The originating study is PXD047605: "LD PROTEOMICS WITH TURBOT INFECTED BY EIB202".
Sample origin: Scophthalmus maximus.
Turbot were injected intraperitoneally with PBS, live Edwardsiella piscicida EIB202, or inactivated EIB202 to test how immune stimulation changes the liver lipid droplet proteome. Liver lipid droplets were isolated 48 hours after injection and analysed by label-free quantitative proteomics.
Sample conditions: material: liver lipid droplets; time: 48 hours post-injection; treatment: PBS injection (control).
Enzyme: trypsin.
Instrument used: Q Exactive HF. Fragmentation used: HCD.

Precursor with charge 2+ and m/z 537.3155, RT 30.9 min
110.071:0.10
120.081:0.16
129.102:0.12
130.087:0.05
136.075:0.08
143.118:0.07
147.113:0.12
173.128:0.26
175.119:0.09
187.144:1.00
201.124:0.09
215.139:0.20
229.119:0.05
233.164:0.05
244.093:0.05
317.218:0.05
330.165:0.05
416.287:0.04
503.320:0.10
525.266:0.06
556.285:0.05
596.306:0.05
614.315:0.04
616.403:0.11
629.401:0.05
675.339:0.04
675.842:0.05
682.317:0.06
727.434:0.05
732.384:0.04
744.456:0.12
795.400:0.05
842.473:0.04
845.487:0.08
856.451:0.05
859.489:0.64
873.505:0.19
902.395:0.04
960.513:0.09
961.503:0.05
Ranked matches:
1) TLDQLSVAVK	almost certain
Formula: C47H84N12O16
Monoisotopic mass: 1072.6128 Da
Intensity explained: 66%
Backbone bonds with an ion: 7 of 9
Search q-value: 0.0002
Neutral mass: 1072.616 Da
Marked peaks: y1-H2O at 129.102 | y1-NH3 at 130.087 | y1 at 147.113 | int(LS-CO) at 173.128 | a2 at 187.144 | int(LS) at 201.124 | b2 at 215.139 | int(LD) at 229.119 | int(DQ) at 244.093 | y3 at 317.218 | b3 at 330.165 | y4 at 416.287 | y5 at 503.320 | y6 at 616.403 | y7-NH3 at 727.434 | y7 at 744.456 | y8 at 859.489